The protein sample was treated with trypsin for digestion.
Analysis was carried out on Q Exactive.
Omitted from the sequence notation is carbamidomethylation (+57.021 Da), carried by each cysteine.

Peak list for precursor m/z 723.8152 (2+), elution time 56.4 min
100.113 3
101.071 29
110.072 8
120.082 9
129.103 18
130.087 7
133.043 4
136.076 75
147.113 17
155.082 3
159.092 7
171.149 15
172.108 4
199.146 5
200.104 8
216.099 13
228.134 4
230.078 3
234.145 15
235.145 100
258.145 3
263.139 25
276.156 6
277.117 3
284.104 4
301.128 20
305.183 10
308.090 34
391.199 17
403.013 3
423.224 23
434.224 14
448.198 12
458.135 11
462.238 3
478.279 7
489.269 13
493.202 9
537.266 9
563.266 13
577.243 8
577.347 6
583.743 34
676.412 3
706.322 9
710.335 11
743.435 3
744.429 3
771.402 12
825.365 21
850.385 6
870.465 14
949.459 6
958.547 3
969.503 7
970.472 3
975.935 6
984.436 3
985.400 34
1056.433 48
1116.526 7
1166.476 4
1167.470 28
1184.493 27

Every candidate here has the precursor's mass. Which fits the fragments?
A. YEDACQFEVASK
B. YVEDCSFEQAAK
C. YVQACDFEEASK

C - YVQACDFEEASK. How many b and y ions does each candidate match? 3 for A, 3 for B and 14 for C.

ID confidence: 99%
Matched peaks:
101.071 imm Q
120.082 imm F
129.103 y1-H2O
130.087 y1-NH3
133.043 imm C(cam)
136.076 imm Y
147.113 y1
172.108 internal QA-CO
200.104 internal QA
228.134 internal VQ
234.145 y2
235.145 a2
263.139 b2
277.117 internal FE
305.183 y3
391.199 b3
434.224 y4
462.238 b4
493.202 y8++
563.266 y5
583.743 y10-H2O++
710.335 y6
825.365 y7
985.400 y8
1056.433 y9
1166.476 y10-H2O
1167.470 y10-NH3
1184.493 y10